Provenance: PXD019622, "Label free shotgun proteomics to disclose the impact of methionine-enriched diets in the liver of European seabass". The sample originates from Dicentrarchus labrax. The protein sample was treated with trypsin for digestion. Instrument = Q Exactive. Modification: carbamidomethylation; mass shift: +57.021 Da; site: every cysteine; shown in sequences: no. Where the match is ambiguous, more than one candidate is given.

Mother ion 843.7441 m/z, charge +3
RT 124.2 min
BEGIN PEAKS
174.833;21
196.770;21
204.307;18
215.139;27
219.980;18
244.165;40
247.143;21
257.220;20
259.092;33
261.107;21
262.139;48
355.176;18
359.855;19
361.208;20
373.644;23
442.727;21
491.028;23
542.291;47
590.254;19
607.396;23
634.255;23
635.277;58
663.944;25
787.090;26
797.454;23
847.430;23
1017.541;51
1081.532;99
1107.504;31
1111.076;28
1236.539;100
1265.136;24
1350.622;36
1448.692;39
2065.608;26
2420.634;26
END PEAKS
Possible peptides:
- FRSEDITEEELVGLM(ox)QQFVDK (good, 90%)
Modifications: oxidation on M15
Error: +0.0 ppm
Matched intensity: 41%
Bond coverage: 6 of 20
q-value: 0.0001
Taxon: Dicentrarchus labrax
Precursor neutral mass: 2528.210 Da
Order not shown by the fragments: F1-D5, I6-E9, L11-V12, G13-F18, D20-K21
Marked peaks:
262.139 y2
361.208 y3
635.277 b5
847.430 y7-CH4SO
1017.541 y9-CH4SO
1081.532 y9
1107.504 b9
1236.539 b10
1448.692 b12